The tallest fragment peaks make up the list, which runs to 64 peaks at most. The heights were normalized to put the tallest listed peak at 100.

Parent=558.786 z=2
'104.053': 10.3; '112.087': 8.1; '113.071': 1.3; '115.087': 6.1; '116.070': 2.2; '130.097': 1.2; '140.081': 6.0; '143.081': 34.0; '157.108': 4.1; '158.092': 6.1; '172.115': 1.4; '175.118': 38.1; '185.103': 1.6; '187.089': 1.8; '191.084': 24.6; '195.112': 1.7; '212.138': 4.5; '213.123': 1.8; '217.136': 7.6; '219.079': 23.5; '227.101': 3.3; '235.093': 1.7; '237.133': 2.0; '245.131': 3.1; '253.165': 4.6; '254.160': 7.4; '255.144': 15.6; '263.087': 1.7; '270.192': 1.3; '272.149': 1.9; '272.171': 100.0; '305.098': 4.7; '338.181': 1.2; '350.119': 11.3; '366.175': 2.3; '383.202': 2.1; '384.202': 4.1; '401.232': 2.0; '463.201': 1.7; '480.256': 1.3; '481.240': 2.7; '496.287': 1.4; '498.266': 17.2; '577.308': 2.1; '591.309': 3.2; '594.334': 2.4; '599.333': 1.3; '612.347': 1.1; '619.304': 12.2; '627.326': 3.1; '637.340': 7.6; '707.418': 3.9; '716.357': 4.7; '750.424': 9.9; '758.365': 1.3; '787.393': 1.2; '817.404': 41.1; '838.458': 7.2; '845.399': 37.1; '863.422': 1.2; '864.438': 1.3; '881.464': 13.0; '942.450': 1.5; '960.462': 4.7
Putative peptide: SMMIRPEPR
Match confidence: secure, 99%
Calculated mass: 1115.5580 Da
Share of listed intensity explained: 79%
From protein: Kinesin-like protein KIF3B (Kif3b, Q61771)
Location: 646-654
Protein's organism: Mus musculus
Measured neutral mass: 1115.557 Da
Specificity: one end was not made by the enzyme
Residues whose order the peaks leave open: S1-M2
Peak identities: immonium M (104.053), immonium R-NH3 (112.087), y1-H2O (157.108), y1-NH3 (158.092), y1 (175.118), a2 (191.084), internal-MI-CO (217.136), b2 (219.079), internal-PE (227.101), internal-MM-CO (235.093), internal-MI (245.131), y2-H2O (254.160), y2-NH3 (255.144), internal-MM (263.087), internal-IR (270.192), y2 (272.171), b3 (350.119), y3-H2O (383.202), internal-MIR (401.232), b4 (463.201), y4-H2O (480.256), y4-NH3 (481.240), internal-IRPE (496.287), y4 (498.266), a5 (591.309), b5 (619.304), y5-NH3 (637.340), b6 (716.357), y6-NH3 (750.424), a7 (817.404), b7 (845.399), y7-NH3 (881.464), b8 (942.450)

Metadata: The sample was prepared from Mus musculus. Proteins were proteolysed with trypsin. The instrument was Q Exactive, and the fragmentation method was HCD.